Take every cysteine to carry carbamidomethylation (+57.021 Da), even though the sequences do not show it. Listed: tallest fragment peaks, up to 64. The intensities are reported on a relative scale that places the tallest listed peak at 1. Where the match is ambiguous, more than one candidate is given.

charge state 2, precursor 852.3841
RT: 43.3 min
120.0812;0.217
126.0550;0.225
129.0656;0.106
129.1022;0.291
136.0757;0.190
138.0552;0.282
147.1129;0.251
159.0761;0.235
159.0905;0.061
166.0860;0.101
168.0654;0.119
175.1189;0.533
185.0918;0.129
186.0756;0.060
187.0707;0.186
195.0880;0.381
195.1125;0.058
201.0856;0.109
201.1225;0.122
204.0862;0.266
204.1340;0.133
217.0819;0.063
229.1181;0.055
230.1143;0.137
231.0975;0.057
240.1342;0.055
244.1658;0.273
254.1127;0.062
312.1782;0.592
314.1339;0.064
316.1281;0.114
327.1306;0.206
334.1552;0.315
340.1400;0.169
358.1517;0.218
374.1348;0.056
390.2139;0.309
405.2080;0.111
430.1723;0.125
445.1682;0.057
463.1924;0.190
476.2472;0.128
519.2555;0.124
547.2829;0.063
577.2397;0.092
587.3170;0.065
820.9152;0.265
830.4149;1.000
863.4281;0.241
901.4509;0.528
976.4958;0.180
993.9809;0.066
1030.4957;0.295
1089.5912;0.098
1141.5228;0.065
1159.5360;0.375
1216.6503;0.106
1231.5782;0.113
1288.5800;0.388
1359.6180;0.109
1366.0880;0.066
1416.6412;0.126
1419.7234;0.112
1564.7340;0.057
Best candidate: DATGAEEEAPWAATER
Probability correct: 99%
Not ruled out: none
Formula: C71H106N20O29
Bonds covered: 12 of 15
Species: Homo sapiens
Neutral mass: 1702.754 Da
Residues the ladder does not order: D1-A2, P10-W11, T14-E15
Peak identities:
120.0812;0.217 <none>
126.0550;0.225 <none>
129.0656;0.106 <none>
129.1022;0.291 <none>
136.0757;0.190 <none>
138.0552;0.282 <none>
147.1129;0.251 <none>
159.0761;0.235 <a2>
159.0905;0.061 <imm. W>
166.0860;0.101 <none>
168.0654;0.119 <none>
175.1189;0.533 <y1>
185.0918;0.129 <none>
186.0756;0.060 <none>
187.0707;0.186 <b2>
195.0880;0.381 <none>
195.1125;0.058 <none>
201.0856;0.109 <none>
201.1225;0.122 <none>
204.0862;0.266 <none>
204.1340;0.133 <none>
217.0819;0.063 <none>
229.1181;0.055 <none>
230.1143;0.137 <int. ATG>
231.0975;0.057 <none>
240.1342;0.055 <none>
244.1658;0.273 <none>
254.1127;0.062 <none>
312.1782;0.592 <none>
314.1339;0.064 <none>
316.1281;0.114 <none>
327.1306;0.206 <b4-H2O>
334.1552;0.315 <none>
340.1400;0.169 <none>
358.1517;0.218 <none>
374.1348;0.056 <none>
390.2139;0.309 <none>
405.2080;0.111 <y3>
430.1723;0.125 <none>
445.1682;0.057 <none>
463.1924;0.190 <none>
476.2472;0.128 <y4>
519.2555;0.124 <none>
547.2829;0.063 <y5>
577.2397;0.092 <none>
587.3170;0.065 <none>
820.9152;0.265 <none>
830.4149;1.000 <y7>
863.4281;0.241 <none>
901.4509;0.528 <y8>
976.4958;0.180 <none>
993.9809;0.066 <none>
1030.4957;0.295 <y9>
1089.5912;0.098 <none>
1141.5228;0.065 <y10-H2O>
1159.5360;0.375 <y10>
1216.6503;0.106 <none>
1231.5782;0.113 <none>
1288.5800;0.388 <y11>
1359.6180;0.109 <y12>
1366.0880;0.066 <none>
1416.6412;0.126 <y13>
1419.7234;0.112 <none>
1564.7340;0.057 <none>

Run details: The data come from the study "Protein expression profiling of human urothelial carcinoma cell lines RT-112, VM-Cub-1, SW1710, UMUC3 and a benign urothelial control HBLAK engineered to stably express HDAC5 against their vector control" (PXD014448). Origin (species): Homo sapiens. Conditions of this sample: strain: SW1710; material: cultured cells; genotype: empty vector control; health: urothelial carcinoma; medium: DMEM GlutaMAX with 10% fetal calf serum. The proteins were cleaved with trypsin. These are HCD spectra acquired on Q Exactive.